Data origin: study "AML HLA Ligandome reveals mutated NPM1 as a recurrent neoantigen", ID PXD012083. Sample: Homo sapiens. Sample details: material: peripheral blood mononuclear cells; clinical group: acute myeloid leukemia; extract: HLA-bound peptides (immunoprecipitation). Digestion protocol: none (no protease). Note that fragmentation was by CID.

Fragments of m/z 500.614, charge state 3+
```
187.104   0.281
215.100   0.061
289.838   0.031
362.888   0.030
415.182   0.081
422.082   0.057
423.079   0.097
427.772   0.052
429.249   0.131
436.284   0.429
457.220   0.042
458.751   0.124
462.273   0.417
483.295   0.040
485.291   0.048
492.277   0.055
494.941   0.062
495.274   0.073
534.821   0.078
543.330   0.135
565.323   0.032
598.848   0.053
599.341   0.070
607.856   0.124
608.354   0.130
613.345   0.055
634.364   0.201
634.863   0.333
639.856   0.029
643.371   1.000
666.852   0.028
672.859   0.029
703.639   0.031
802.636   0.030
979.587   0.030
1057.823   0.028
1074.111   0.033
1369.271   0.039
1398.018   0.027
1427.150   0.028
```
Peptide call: DVAEVDTVRRALR
Estimated confidence: 90%
Other possibilities: -
Share of listed intensity explained: 74%; Bond coverage: 5 of 12; Protein: Plectin (PLEC, Q15149); Precursor neutral mass: 1498.820 Da
Matched peaks:
y7++	436.284
y9++	543.330
y10++	607.856
y11++	643.371
y11+++	429.249
y12+++	462.273
b2	215.100
b4	415.182
y7-NH3++	427.772
y9-NH3++	534.821
y10-H2O++	598.848
y10-NH3++	599.341
y11-H2O++	634.364
y11-NH3++	634.863
p-NH3+++	494.941
p-NH3+++ M+1	495.274
y10++ M+1	608.354